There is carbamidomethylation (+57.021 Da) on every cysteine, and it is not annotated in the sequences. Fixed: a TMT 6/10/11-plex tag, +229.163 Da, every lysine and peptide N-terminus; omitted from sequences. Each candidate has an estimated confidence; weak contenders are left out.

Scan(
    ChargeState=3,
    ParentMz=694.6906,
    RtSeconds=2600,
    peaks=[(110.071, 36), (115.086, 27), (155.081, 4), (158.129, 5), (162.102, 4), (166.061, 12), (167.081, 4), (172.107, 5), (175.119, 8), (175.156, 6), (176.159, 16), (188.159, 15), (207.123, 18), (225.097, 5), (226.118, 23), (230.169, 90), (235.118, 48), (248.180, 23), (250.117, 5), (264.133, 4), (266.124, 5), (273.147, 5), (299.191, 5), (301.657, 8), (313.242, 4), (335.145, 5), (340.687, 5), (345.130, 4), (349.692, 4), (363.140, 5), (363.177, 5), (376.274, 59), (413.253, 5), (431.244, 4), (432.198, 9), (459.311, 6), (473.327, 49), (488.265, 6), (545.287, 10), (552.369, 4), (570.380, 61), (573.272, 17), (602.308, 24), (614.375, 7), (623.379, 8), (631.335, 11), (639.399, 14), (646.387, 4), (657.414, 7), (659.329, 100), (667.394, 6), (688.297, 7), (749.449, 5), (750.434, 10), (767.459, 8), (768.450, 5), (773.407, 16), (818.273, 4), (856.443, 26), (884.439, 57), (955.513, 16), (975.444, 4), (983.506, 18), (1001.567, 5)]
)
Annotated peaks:
376.274 y1+ +K
473.327 y2+ +P
570.380 y3+ +P
431.244 b3+ +GSG
488.265 b4+ +G
545.287 b5+ +G
602.308 b6+ +G
659.329 b7+ +G
884.439 b9+ +PQ
983.506 b10+ +V
552.369 y3-H2O+
639.399 y4-H3PO4+
767.459 y5-H3PO4+
1001.567 y7-H3PO4+
631.335 a7+
856.443 a9+
955.513 a10+
155.081 GP internal
207.123 PH-CO internal
226.118 PQ internal
235.118 PH internal
266.124 HQ internal
363.177 PHQ internal
110.071 imm(H)
230.169 whole tag
Top hit: GSGGGGGPQVPHQS(+79.97)PPK (prob. 99%)
Modifications: phosphorylation on S14 | Share of listed intensity explained: 70% | Backbone bonds with an ion: 10 of 16 | Order not shown by the fragments: G1-G3, P8-Q9, P11-S14

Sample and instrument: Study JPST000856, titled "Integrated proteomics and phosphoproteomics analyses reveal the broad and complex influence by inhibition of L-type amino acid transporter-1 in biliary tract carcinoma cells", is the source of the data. The analysed material came from Homo sapiens. Experimental condition: strain: KKU-100; material: biliary tract cancer cells; extract: IMAC phosphopeptide enrichment. Proteins were proteolysed with trypsin. Mass spectrometer: Q Exactive.